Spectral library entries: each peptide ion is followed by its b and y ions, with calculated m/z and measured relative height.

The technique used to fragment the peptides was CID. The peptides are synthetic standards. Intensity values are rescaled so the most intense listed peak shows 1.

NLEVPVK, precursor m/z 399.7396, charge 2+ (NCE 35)
147.113/0.01 = y1
228.134/0.41 = b2
343.234/0.11 = y3
357.177/0.05 = b3
442.302/0.13 = y4
456.245/0.07 = b4
553.298/0.03 = b5
571.345/1.00 = y5
652.366/0.02 = b6
684.429/0.03 = y6

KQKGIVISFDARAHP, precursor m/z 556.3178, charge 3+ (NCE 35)
240.638/0.03 = y4(2+)
253.130/0.01 = y2
257.161/0.02 = b2
276.156/0.07 = y5(2+)
327.719/0.02 = b6(2+)
384.261/0.06 = b7(2+)
385.256/0.07 = b3
407.204/0.02 = y7(2+)
427.777/0.03 = b8(2+)
442.277/0.04 = b4
450.720/0.06 = y8(2+)
480.268/0.04 = y4
501.311/0.03 = b9(2+)
507.262/0.69 = y9(2+)
551.305/0.01 = y5
594.343/0.01 = b11(2+)
613.338/0.01 = y11(2+)
641.849/0.11 = y12(2+)
654.430/0.04 = b6
666.332/0.07 = y6
672.393/0.02 = b12(2+)
705.896/0.25 = y13(2+)
707.912/0.15 = b13(2+)
767.514/0.16 = b7
769.926/0.16 = y14(2+)
776.441/1.00 = b14(2+)
813.400/0.06 = y7
854.546/0.01 = b8
900.432/0.08 = y8
1013.516/0.03 = y9
1116.641/0.03 = b10

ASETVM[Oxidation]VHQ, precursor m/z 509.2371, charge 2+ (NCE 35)
147.076/0.04 = y1
159.076/0.06 = b2
265.623/0.03 = y4(2+)
284.135/0.36 = y2
288.119/0.09 = b3
315.157/0.03 = y5(2+)
365.681/0.03 = y6(2+)
383.204/0.40 = y3
389.167/0.28 = b4
430.203/0.61 = y7(2+)
436.203/0.07 = b8(2+)
473.719/0.19 = y8(2+)
488.235/0.36 = b5
530.239/1.00 = y4
629.308/0.66 = y5
635.271/0.16 = b6
730.355/0.91 = y6
734.339/0.24 = b7
859.398/0.31 = y7
871.398/0.22 = b8

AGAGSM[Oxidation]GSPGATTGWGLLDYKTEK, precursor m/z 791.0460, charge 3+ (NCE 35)
344.156/0.01 = b5
377.203/0.02 = y3
448.740/0.02 = y7(2+)
491.192/0.03 = b6
505.298/0.03 = y4
533.793/0.02 = y9(2+)
626.832/0.02 = y10(2+)
635.245/0.03 = b8
655.343/0.05 = y11(2+)
668.361/0.09 = y5
705.867/0.14 = y12(2+)
732.298/0.02 = b9
756.391/0.07 = y13(2+)
783.388/0.06 = y6
820.420/0.04 = y15(2+)
860.357/0.04 = b11
868.946/1.00 = y16(2+)
896.472/0.09 = y7
912.462/0.18 = y17(2+)
940.973/0.79 = y18(2+)
961.404/0.02 = b12
997.967/0.01 = b21(2+)
1009.556/0.03 = y8
1014.491/0.37 = y19(2+)
1048.491/0.03 = b22(2+)
1058.007/0.21 = y20(2+)
1062.452/0.02 = b13
1066.578/0.12 = y9
1086.518/0.16 = y21(2+)
1113.013/0.03 = b23(2+)
1119.474/0.03 = b14
1122.036/0.02 = y22(2+)
1252.657/0.02 = y10
1309.679/0.03 = y11

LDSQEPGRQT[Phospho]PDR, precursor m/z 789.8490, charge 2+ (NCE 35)
290.146/0.02 = y2
387.199/0.80 = y3
426.690/0.03 = y6(2+)
455.201/0.13 = y7(2+)
503.727/0.03 = y8(2+)
568.213/0.05 = y4
573.251/0.11 = b5
596.753/0.03 = b10(2+)
632.278/0.02 = y10(2+)
645.280/0.01 = b11(2+)
675.794/1.00 = y11(2+)
696.271/0.06 = y5
702.793/0.06 = b12(2+)
727.326/0.04 = b7
733.307/0.07 = y12(2+)
883.427/0.03 = b8
909.394/0.05 = y7
1006.447/0.25 = y8
1011.485/0.10 = b9
1135.489/0.01 = y9
1192.499/0.17 = b10
1404.579/0.14 = b12

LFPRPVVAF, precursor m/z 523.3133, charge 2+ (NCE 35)
166.086/0.12 = y1
237.123/0.11 = y2
261.160/0.34 = b2
336.192/0.02 = y3
358.213/0.09 = b3
393.237/0.49 = y7(2+)
405.255/0.03 = b7(2+)
440.774/0.30 = b8(2+)
466.771/0.05 = y8(2+)
514.314/0.44 = b4
532.313/0.03 = y5
688.414/0.01 = y6
710.435/0.05 = b6
785.467/1.00 = y7
809.503/0.16 = b7
880.540/0.24 = b8

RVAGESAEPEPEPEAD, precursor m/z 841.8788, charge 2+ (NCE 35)
327.214/0.01 = b3
431.177/0.44 = y4
513.278/0.06 = b5
600.310/0.02 = b6
626.794/0.02 = b12(2+)
657.273/0.54 = y6
671.347/0.16 = b7
675.320/0.02 = b13(2+)
739.842/0.23 = b14(2+)
775.360/0.53 = b15(2+)
786.315/0.02 = y7
800.390/1.00 = b8
883.368/0.76 = y8
897.442/0.03 = b9
1012.411/0.11 = y9
1026.485/0.84 = b10
1083.448/0.02 = y10
1123.538/0.02 = b11
1170.480/0.06 = y11
1252.580/0.79 = b12
1356.544/0.02 = y13
1427.581/0.01 = y14

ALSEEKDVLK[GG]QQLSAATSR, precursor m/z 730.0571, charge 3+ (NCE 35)
262.151/0.03 = y2
272.160/0.02 = b3
353.198/0.03 = y7(2+)
363.199/0.10 = y3
401.203/0.01 = b4
417.227/0.02 = y8(2+)
434.236/0.18 = y4
481.257/0.06 = y9(2+)
493.264/0.01 = b9(2+)
505.273/0.28 = y5
530.246/0.05 = b5
592.305/1.00 = y6
602.326/0.25 = y10(2+)
614.333/0.13 = b10(2+)
658.341/0.15 = b6
678.362/0.11 = b11(2+)
705.389/0.67 = y7
708.402/0.11 = y12(2+)
742.391/0.13 = b12(2+)
765.915/0.03 = y13(2+)
773.368/0.08 = b7
798.933/0.25 = b13(2+)
829.963/0.06 = y14(2+)
833.448/0.40 = y8
842.449/0.16 = b14(2+)
872.436/0.24 = b8
877.968/0.04 = b15(2+)
894.484/0.11 = y15(2+)
913.486/0.10 = b16(2+)
959.005/0.07 = y16(2+)
961.506/0.27 = y9
964.010/0.07 = b17(2+)
985.520/0.52 = b9
1002.521/0.46 = y17(2+)
1007.526/0.02 = b18(2+)
1203.644/0.02 = y10
1227.658/0.11 = b10
1355.717/0.02 = b11

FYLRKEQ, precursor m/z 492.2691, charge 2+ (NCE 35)
147.076/0.14 = y1
276.119/0.04 = y2
311.139/0.29 = b2
337.203/0.22 = y5(2+)
354.713/0.01 = b5(2+)
404.214/0.12 = y3
418.735/0.91 = y6(2+)
424.223/0.02 = b3
560.315/0.24 = y4
580.324/0.14 = b4
673.399/1.00 = y5
708.419/0.46 = b5
836.462/0.12 = y6
837.462/0.62 = b6

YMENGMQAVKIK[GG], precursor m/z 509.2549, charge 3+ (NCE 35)
187.624/0.14 = y2(2+)
251.671/0.02 = y3(2+)
261.156/0.25 = y1
295.111/0.23 = b2
301.205/0.19 = y4(2+)
336.724/0.17 = y5(2+)
374.240/0.24 = y2
400.753/0.31 = y6(2+)
424.154/0.11 = b3
466.273/0.12 = y7(2+)
494.784/0.31 = y8(2+)
502.335/0.40 = y3
538.197/0.08 = b4
551.805/0.14 = y9(2+)
576.762/0.10 = b10(2+)
595.218/0.39 = b5
601.403/0.78 = y4
616.327/1.00 = y10(2+)
633.305/0.20 = b11(2+)
672.440/0.96 = y5
681.847/0.14 = y11(2+)
726.259/0.33 = b6
800.499/0.16 = y6
854.317/0.24 = b7
925.354/0.16 = b8
1024.423/0.05 = b9

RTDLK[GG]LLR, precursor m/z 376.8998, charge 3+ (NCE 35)
129.582/0.01 = b2(2+)
175.119/0.18 = y1
201.147/0.01 = y3(2+)
243.637/0.07 = b4(2+)
258.156/0.03 = b2
288.203/0.39 = y2
322.216/0.30 = y4(2+)
364.706/0.50 = b5(2+)
373.183/0.03 = b3
401.287/1.00 = y3
421.248/0.13 = b6(2+)
436.272/0.01 = y6(2+)
477.790/0.10 = b7(2+)
486.267/0.31 = b4
643.425/0.05 = y4
728.405/0.02 = b5

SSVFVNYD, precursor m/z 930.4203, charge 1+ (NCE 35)
297.108/0.03 = y2
411.151/0.05 = y3
421.208/0.08 = b4
510.219/0.12 = y4
520.277/0.32 = b5
634.320/0.20 = b6
657.288/0.27 = y5
756.356/0.12 = y6
797.383/1.00 = b7
843.388/0.02 = y7